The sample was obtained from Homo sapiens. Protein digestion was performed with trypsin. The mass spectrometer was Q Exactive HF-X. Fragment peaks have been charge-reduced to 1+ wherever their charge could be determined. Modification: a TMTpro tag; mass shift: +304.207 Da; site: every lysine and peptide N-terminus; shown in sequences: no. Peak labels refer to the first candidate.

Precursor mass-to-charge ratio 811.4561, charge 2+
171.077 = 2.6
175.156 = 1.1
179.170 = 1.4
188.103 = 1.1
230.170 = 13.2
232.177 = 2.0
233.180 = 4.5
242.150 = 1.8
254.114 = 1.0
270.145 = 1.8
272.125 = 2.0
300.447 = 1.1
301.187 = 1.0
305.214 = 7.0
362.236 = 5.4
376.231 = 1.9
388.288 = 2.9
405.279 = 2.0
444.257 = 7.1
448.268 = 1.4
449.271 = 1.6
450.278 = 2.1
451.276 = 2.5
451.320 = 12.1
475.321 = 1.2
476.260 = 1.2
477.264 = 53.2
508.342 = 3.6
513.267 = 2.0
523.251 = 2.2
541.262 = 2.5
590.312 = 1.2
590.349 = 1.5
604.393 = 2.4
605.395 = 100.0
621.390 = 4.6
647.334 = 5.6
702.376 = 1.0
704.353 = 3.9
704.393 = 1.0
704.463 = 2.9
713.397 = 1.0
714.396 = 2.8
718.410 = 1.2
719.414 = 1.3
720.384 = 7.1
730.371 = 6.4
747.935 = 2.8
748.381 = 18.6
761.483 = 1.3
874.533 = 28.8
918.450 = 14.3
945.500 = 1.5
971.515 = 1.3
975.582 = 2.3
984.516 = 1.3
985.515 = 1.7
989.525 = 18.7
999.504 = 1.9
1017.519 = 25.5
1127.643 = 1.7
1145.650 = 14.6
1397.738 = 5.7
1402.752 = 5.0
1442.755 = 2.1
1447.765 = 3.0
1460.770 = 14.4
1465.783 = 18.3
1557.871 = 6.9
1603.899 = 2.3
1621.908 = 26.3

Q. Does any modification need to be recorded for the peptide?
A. Yes, modified as follows: oxidation on P3 and oxidation on P6.

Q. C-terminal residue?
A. Residue: lysine (K).

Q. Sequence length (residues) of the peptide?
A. 11 amino acid residues.

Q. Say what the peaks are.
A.
m/z 451.320: y1+
m/z 508.342: y2+
m/z 605.395: y3+
m/z 704.463: y4+
m/z 761.483: y5+
m/z 874.533: y6+
m/z 975.582: y7+
m/z 1145.650: y9+
m/z 362.236: b1+
m/z 477.264: b2+
m/z 590.312: b3+
m/z 647.334: b4+
m/z 748.381: b5+
m/z 918.450: b7+
m/z 1017.519: b8+
m/z 1127.643: y9-H2O+
m/z 730.371: b5-H2O+
m/z 999.504: b8-H2O+
m/z 449.271: a2+
m/z 720.384: a5+
m/z 989.525: a8+
m/z 1621.908: precursor+
m/z 171.077: int. P[+15.9949]G
m/z 254.114: int. P[+15.9949]GT-H2O
m/z 270.145: int. P[+15.9949]GV
m/z 272.125: int. P[+15.9949]GT
m/z 541.262: int. P[+15.9949]GTP[+15.9949]GV
m/z 305.214: whole tag

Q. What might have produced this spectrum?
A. GDP[+15.9949]GTP[+15.9949]GVPGK
Confidence: 0.90
Could also be: none

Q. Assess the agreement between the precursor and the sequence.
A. Calculation gives m/z 811.4557, hence an error of +0.5 ppm.